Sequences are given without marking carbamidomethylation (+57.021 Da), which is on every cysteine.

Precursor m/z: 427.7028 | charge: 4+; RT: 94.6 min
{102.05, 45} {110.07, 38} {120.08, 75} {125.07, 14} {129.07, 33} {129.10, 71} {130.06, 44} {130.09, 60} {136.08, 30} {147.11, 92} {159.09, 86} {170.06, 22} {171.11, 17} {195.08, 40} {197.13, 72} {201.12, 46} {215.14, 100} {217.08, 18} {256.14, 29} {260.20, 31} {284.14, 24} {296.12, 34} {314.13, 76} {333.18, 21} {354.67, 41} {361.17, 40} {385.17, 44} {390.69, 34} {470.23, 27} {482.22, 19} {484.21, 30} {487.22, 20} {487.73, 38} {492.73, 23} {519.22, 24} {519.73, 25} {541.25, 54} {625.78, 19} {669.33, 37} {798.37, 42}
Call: EIPTDAPWEAQHADK [99%]
Modifications: none
Error: -4.6 ppm
Matched intensity: 64%
Backbone bonds with an ion: 7 of 14
Source protein: Amine oxidase [flavin-containing] A (MAOA, P21397)
Location: 137-151
Taxon: Homo sapiens
Peak assignments: 147.11 y1, 333.18 y3, 470.23 y4, 669.33 y6, 798.37 y7, 492.73 y8^2, 541.25 y9^2, 361.17 y9^3, 129.10 y1-H2O, 130.09 y1-NH3, 390.69 y7-H2O^2, 484.21 y8-NH3^2, 102.05 a1, 215.14 a2, 217.08 TD internal, 256.14 PW-CO internal, 284.14 PW internal, 296.12 PTD-H2O internal, 314.13 PTD internal, 385.17 PTDA internal, 482.22 PTDAP internal, 110.07 H immonium, 159.09 W immonium

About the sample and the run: This one is from Homo sapiens. Experimental condition: material: colorectal tissue, microdissected cells (FFPE); clinical group: adenoma. The digestion used trypsin. Frag. method: HCD.